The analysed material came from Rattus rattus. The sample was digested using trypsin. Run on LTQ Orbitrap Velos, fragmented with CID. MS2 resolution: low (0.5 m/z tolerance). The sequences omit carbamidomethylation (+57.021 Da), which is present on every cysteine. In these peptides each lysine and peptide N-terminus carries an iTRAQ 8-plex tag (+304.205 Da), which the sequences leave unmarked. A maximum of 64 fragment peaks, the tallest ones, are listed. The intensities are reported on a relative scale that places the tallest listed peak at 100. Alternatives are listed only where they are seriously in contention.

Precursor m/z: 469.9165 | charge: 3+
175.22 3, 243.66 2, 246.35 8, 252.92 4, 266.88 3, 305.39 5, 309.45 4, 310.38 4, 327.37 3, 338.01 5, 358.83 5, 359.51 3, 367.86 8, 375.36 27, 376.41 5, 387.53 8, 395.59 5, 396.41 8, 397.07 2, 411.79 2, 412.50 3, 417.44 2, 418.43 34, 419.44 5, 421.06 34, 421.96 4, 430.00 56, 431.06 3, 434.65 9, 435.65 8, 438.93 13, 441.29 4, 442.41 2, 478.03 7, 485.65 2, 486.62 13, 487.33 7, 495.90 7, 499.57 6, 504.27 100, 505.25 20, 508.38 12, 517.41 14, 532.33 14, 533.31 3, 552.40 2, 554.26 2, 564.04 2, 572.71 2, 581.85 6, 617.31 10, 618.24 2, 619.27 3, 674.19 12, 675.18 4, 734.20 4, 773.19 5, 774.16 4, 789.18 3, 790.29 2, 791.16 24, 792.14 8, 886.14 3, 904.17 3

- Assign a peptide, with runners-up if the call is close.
  LNSDGLEEAR
How sure: 99%

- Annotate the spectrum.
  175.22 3 y1+, 243.66 2 n/a, 246.35 8 n/a, 252.92 4 n/a, 266.88 3 n/a, 305.39 5 n/a, 309.45 4 n/a, 310.38 4 n/a, 327.37 3 n/a, 338.01 5 n/a, 358.83 5 n/a, 359.51 3 n/a, 367.86 8 n/a, 375.36 27 y3+, 376.41 5 y3+ isotope, 387.53 8 b5-H2O++, 395.59 5 n/a, 396.41 8 b5++, 397.07 2 n/a, 411.79 2 n/a, 412.50 3 n/a, 417.44 2 n/a, 418.43 34 b1+, 419.44 5 b1+ isotope, 421.06 34 n/a, 421.96 4 n/a, 430.00 56 y8-H2O++, 431.06 3 n/a, 434.65 9 n/a, 435.65 8 n/a, 438.93 13 y8++, 441.29 4 n/a, 442.41 2 n/a, 478.03 7 n/a, 485.65 2 n/a, 486.62 13 n/a, 487.33 7 n/a, 495.90 7 y9++, 499.57 6 n/a, 504.27 100 y4+, 505.25 20 y4+ isotope, 508.38 12 b7-H2O++, 517.41 14 b7++, 532.33 14 b2+, 533.31 3 b2+ isotope, 552.40 2 n/a, 554.26 2 n/a, 564.04 2 n/a, 572.71 2 n/a, 581.85 6 n/a, 617.31 10 y5+ or b9++, 618.24 2 n/a, 619.27 3 b3+, 674.19 12 y6+, 675.18 4 y6+ isotope, 734.20 4 n/a, 773.19 5 n/a, 774.16 4 n/a, 789.18 3 n/a, 790.29 2 n/a, 791.16 24 n/a, 792.14 8 n/a, 886.14 3 n/a, 904.17 3 n/a

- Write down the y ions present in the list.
  y1, y3, y4, y6, y8 and y9.

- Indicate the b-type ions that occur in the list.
  b1, b2, b3, b5 and b7.

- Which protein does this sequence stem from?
  Phosphoglycerate mutase (Bpgm, Q7TP58, Rattus norvegicus), residues 30 to 39.